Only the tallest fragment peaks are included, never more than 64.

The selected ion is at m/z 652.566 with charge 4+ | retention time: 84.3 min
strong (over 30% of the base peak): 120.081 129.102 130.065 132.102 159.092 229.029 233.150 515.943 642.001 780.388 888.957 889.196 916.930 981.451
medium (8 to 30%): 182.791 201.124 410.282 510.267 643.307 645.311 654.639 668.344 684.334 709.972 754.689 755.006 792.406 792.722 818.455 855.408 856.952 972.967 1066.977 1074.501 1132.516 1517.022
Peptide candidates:
1. KSRFTDDDKTDHLSWEWNLTI - probable, 90%
PTMs: none
Formula: C116H171N31O38
Intensity explained: 34%
Bonds covered: 7 of 20
Protein match: Rho GDP-dissociation inhibitor 1 (ARHGDIA, P52565)
Protein positions: 178-198
Taxon: Homo sapiens
Precursor neutral mass: 2606.235 Da
Annotated peaks:
| m/z | ion |
|---|---|
| 120.081 | imm F |
| 132.102 | y1 |
| 159.092 | imm W |
| 233.150 | y2 |
| 654.639 | b16^3 |
| 754.689 | b18^3 |
| 780.388 | b13^2 |
| 916.930 | b15^2 |
| 981.451 | b16^2 |
| 1074.501 | b17^2 |

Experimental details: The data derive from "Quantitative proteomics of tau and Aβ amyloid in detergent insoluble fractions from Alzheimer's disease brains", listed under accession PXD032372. Organism: Homo sapiens. Sarkosyl-insoluble pellets from frontal cortex of Alzheimer's disease brains were analysed by quantitative proteomics to measure amyloid-beta and tau peptides and their modifications. All runs are from AD brains; there is no control group. Sample conditions: material: frontal cortex; clinical group: Alzheimer's disease. Digestion: Lys-N. Acquired on Orbitrap Eclipse with HCD.